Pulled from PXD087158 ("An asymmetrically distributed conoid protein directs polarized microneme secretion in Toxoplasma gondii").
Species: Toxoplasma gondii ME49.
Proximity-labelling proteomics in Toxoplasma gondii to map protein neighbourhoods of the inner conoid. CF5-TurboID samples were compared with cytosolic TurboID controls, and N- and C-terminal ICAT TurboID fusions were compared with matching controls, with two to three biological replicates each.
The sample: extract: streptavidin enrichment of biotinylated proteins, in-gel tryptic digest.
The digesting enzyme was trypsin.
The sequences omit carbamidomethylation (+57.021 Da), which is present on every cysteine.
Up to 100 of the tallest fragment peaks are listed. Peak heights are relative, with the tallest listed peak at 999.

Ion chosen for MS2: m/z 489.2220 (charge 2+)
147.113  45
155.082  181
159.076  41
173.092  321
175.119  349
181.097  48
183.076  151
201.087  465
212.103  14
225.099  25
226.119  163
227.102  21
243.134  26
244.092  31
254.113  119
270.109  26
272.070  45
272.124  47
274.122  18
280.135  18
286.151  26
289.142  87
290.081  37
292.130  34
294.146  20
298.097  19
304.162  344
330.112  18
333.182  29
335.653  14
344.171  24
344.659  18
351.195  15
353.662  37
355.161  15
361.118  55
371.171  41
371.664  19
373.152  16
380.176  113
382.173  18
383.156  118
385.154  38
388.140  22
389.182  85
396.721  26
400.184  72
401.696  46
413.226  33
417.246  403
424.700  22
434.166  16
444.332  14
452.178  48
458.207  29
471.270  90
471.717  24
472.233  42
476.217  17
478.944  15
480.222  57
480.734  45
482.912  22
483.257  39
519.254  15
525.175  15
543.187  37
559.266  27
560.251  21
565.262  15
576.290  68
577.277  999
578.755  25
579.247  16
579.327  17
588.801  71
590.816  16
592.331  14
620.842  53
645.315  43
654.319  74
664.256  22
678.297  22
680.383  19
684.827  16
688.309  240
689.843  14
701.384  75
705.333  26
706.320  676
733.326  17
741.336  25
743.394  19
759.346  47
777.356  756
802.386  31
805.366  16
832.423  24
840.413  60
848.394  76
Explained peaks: 175.119 is y1+ | 304.162 is y2+ | 417.246 is y3+ | 577.277 is y4+ | 289.142 is y4++ | 706.320 is y5+ | 353.662 is y5++ | 777.356 is y6+ | 389.182 is y6++ | 848.394 is y7+ | 424.700 is y7++ | 201.087 is b2+ | 272.124 is b3+ | 286.151 is y2-H2O+ | 559.266 is y4-H2O+ | 560.251 is y4-NH3+ | 280.135 is y4-H2O++ | 688.309 is y5-H2O+ | 344.659 is y5-H2O++ | 759.346 is y6-H2O+ | 380.176 is y6-H2O++ | 183.076 is b2-H2O+ | 254.113 is b3-H2O+ | 383.156 is b4-H2O+ | 543.187 is b5-H2O+ | 173.092 is a2+ | 243.134 is LE internal | 272.070 is EC-H2O internal | 274.122 is CL internal | 290.081 is EC internal | 361.118 is AEC internal
First choice: EAAECLER
Posterior probability: 0.99
Modified residues: only the fixed ones | Cleavages seen: 7 of 7 | Protein match: Uncharacterized protein (TGME49_310170, A0A125YTK4) | Residues: 419-426 | Residues the ladder does not order: none